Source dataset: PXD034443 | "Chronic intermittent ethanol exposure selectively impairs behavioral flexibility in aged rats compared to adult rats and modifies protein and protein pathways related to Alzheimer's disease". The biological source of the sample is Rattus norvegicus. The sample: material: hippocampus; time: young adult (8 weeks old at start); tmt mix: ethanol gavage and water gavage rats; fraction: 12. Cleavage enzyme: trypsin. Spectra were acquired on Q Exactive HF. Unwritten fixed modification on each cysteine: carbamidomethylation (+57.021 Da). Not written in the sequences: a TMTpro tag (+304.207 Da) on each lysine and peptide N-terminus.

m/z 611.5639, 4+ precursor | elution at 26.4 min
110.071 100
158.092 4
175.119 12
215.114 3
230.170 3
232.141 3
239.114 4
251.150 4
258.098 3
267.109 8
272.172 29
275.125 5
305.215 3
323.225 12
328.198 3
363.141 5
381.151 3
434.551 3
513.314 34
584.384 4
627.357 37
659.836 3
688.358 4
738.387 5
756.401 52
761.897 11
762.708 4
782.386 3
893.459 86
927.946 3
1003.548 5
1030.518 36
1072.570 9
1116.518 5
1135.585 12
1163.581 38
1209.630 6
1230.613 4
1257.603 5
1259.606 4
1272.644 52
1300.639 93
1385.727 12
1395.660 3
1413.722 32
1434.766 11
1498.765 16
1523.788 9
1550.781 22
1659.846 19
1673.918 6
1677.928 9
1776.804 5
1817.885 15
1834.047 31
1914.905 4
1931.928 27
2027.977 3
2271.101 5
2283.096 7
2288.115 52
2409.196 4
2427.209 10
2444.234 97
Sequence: ERDVAQCHLHHENPALGR, 0.99
Mods: only the fixed ones; Chemical formula: C96[13C]7H164N34[15N]2O31S; Monoisotopic mass: 2442.2259 Da; Error: +0.2 ppm; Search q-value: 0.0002; Organism: Rattus norvegicus; Order not shown by the fragments: E1-Q6, A15-L16
Marked peaks:
110.071 → immonium H
158.092 → y1-NH3
175.119 → y1
215.114 → y2-NH3
232.141 → y2
239.114 → int HE-CO
251.150 → int HL
267.109 → int HE
275.125 → int HH
305.215 → tag ion
328.198 → y3-NH3
363.141 → int HEN-H2O
381.151 → int HEN
513.314 → y5
627.357 → y6
688.358 → b3-NH3
738.387 → y7-H2O
756.401 → y7
893.459 → y8
1003.548 → b6
1030.518 → y9
1135.585 → a7
1163.581 → b7
1272.644 → a8
1300.639 → b8
1385.727 → a9
1413.722 → b9
1550.781 → b10
2027.977 → b14